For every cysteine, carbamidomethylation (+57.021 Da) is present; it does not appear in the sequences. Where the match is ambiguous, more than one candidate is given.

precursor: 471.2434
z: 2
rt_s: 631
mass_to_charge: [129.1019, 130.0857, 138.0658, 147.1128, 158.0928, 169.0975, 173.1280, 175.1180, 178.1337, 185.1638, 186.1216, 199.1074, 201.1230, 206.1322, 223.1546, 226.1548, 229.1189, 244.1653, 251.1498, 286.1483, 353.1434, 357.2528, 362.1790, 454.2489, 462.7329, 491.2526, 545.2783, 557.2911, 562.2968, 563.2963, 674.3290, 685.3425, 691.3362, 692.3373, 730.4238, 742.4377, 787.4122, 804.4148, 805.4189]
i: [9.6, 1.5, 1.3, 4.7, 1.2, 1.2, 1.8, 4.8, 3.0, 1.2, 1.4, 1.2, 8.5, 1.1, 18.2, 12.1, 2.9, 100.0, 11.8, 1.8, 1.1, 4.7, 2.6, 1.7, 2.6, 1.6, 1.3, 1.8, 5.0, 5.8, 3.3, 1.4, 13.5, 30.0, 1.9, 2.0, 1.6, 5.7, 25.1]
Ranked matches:
* HLEASTQR	99%
Mods: none; Formula: C38H64N14O14; Calculated monoisotopic mass: 940.4726 Da; Precursor mass error: -0.4 ppm; Intensity explained: 23%; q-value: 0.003; Protein: Molybdenum cofactor sulfurase (Mocos, Q14CH1); Residues: 18-25; Protein's organism: Mus musculus
Assignments: y1 175.1180; y4 491.2526; y5 562.2968; y6 691.3362; y7 804.4148; b2 251.1498; y1-NH3 158.0928; y2-NH3 286.1483; y5-NH3 545.2783; b3-H2O 362.1790; a2 223.1546; precursor-NH3^2+ 462.7329

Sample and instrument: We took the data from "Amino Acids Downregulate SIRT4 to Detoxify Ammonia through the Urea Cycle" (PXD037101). Biological source: Mus musculus. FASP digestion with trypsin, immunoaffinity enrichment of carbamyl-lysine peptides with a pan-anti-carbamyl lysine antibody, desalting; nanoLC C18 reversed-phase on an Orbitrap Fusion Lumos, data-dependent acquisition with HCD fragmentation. The digesting enzyme was trypsin. MS/MS on Orbitrap Fusion Lumos, fragmentation by HCD.